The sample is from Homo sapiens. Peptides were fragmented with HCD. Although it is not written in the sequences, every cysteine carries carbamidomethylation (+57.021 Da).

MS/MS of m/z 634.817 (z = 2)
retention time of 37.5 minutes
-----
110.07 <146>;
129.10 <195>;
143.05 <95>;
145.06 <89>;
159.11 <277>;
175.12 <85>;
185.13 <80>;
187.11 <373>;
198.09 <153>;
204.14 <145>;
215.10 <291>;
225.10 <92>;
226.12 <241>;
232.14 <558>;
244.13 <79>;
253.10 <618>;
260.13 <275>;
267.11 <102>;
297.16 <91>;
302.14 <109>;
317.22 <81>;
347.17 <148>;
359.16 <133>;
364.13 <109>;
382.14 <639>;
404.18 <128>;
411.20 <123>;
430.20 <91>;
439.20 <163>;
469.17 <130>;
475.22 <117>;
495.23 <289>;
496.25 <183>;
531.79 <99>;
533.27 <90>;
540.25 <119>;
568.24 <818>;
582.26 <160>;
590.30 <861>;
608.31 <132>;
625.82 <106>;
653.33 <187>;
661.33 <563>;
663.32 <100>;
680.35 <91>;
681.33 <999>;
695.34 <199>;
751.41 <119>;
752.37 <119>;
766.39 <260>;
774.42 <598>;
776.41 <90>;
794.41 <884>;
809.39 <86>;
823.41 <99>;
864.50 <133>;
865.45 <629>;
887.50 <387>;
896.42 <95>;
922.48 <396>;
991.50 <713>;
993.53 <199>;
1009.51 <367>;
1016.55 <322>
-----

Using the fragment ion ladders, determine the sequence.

Precursor m/z 634.817 at 2+ works out to 1267.619 Da neutral mass.

y series, C-terminal residue first, counted from water plus a proton (19.018):
y1 175.12: +156.10 = R
y2 232.14: +57.02 = G
y3 347.17: +115.03 = D
y5 533.27: +186.10 = tentatively S + V, order unknown
y6 590.30: +57.03 = G
y7 661.33: +71.03 = A
y8 774.42: +113.09 = L/I
y9 887.50: +113.08 = L/I
y10 1016.55: +129.05 = E
Whole peptide (MH+) minus the last y ion: 252.08 = tentatively D + H, order unknown

Reading the b ions from the N-terminus, with a proton (1.007) as the start:
b2 253.10: +252.09 = tentatively D + H, order unknown
b3 382.14: +129.04 = E
b4 495.23: +113.09 = L/I
b5 608.31: +113.08 = L/I
b? 823.41: +215.10 = tentatively N + T, or Q + S, order unknown
b? 922.48: +99.07 = V
MH+ less water exceeds the last b ion by 328.14, corresponding to unidentified residues

From b 823.41, y 533.27 and the neutral mass: 87.05 = S

What the steps support is (252.09 Da)ELLAGSVDGR; they leave the rest open. L stands for leucine or isoleucine, which have the same mass.

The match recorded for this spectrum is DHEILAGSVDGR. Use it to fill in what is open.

252.09: DH, 252.086 by calculation
The whole peptide comes to 1267.616 Da, against 1267.619 measured.

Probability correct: 0.90
Interpreted peaks: y(6)+ at 590.30, b(3)+ at 382.14, b(2)+ at 253.10, y(8)+ at 774.42, y(7)+ at 661.33, y(2)+ at 232.14, b(9)+ at 922.48, y(9)+ at 887.50, y(10)+ at 1016.55, b(4)+ at 495.23, int. GSV-H2O at 226.12, y(3)+ at 347.17, immonium H at 110.07, int. GSVD at 359.16, b(5)+ at 608.31, int. SVD at 302.14, b(3)-H2O+ at 364.13, prec-H2O++ at 625.82, b(8)+ at 823.41, a(2)+ at 225.10, y(5)+ at 533.27, y(1)+ at 175.12, int. GSV at 244.13